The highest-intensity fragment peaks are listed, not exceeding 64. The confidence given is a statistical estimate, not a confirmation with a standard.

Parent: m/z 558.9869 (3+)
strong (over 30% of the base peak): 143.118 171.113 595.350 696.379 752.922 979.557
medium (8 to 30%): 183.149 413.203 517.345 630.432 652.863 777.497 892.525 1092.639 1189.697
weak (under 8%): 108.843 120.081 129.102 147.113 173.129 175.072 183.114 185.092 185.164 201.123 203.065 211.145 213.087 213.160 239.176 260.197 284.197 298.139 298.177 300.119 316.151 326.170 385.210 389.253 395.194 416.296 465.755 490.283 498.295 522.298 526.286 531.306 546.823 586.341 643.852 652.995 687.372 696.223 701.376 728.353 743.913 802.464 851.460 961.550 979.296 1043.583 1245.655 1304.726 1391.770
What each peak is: {"y1+": 147.113, "y2+": 260.197, "y3+": 416.296, "y4+": 517.345, "y5+": 630.432, "y6+": 777.497, "y6++": 389.253, "y7+": 892.525, "y8+": 979.557, "y8++": 490.283, "y9+": 1092.639, "y9++": 546.823, "y10+": 1189.697, "y10++": 595.350, "y11+": 1304.726, "y11++": 652.863, "y13++": 752.922, "y14++": 802.464, "b2+": 171.113, "b3+": 284.197, "y1-H2O+": 129.102, "y8-H2O+": 961.550, "y10-H2O++": 586.341, "y11-H2O++": 643.852, "y12-H2O++": 687.372, "y13-H2O++": 743.913, "a2+": 143.118, "internal-LS-CO": 173.129, "internal-SD-CO": 175.072, "internal-LS-H2O": 183.114, "internal-PI-CO": 183.149, "internal-DP-CO": 185.092, "internal-VL-CO": 185.164, "internal-LS": 201.123, "internal-SD": 203.065, "internal-PI": 211.145, "internal-DP": 213.087, "internal-VL": 213.160, "internal-LSD-H2O": 298.139, "internal-PIS": 298.177, "internal-SDP": 300.119, "internal-LSD": 316.151, "internal-DPI": 326.170, "internal-LSDP": 413.203, "immonium F": 120.081}
Shortlist:
- AVLSDPISDFLTRLK (99%)
Mods: none; Theoretical neutral mass: 1673.9352 Da; Error: +2.2 ppm; From protein: Small ribosomal subunit protein uS8 (rpsH, B2UQM4); Protein's organism: Akkermansia muciniphila; Precursor neutral mass: 1673.939 Da; Stretches of unproven order: none

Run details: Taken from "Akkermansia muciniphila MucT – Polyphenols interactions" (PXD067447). Organism of origin: Akkermansia muciniphila ATCC BAA-835. Sample details: strain: MucT (ATCC BAA-835); material: cells; medium: basal medium; treatment: vehicle control; time: 12 h. The protease used was trypsin. Which instrument and fragmentation? Orbitrap Exploris 480 and HCD.